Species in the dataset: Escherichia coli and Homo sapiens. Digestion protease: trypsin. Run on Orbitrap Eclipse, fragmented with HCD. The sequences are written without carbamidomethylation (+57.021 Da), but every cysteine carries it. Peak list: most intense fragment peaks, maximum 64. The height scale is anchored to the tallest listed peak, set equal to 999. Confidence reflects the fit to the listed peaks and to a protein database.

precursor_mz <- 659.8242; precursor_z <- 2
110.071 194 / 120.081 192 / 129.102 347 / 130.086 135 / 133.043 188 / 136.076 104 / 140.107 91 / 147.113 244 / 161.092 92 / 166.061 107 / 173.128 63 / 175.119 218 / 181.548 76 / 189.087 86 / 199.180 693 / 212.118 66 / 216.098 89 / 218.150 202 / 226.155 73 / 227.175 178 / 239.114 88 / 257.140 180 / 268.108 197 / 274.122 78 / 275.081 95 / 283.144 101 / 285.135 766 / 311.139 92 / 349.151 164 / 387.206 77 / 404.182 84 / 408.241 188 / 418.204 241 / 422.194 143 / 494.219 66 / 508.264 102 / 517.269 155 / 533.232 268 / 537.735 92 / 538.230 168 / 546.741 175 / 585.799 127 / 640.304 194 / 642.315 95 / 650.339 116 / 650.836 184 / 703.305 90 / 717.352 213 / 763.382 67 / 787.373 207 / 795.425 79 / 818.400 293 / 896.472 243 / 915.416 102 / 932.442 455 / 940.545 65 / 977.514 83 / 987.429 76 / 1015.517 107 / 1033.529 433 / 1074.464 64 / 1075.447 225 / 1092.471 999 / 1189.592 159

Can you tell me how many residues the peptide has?
It has 10 residues.

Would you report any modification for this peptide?
Yes, it carries propionylation on K6.

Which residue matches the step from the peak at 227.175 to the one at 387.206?
Observed difference: 160.031. Matching residue: cysteine (C) with carbamidomethylation. Residue mass: 160.031.

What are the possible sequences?
1) IICNTK(prop)DNER (very likely)

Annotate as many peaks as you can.
1092.471 → y8
199.180 → a2
932.442 → y7
818.400 → y6
533.232 → y4
418.204 → y3
1075.447 → y8-NH3
175.119 → y1
717.352 → y5
133.043 → Imm-C(cam)
227.175 → b2
546.741 → y8++
538.230 → y8-NH3++
915.416 → y7-NH3
537.735 → y8-H2O++
387.206 → b3
1074.464 → y8-H2O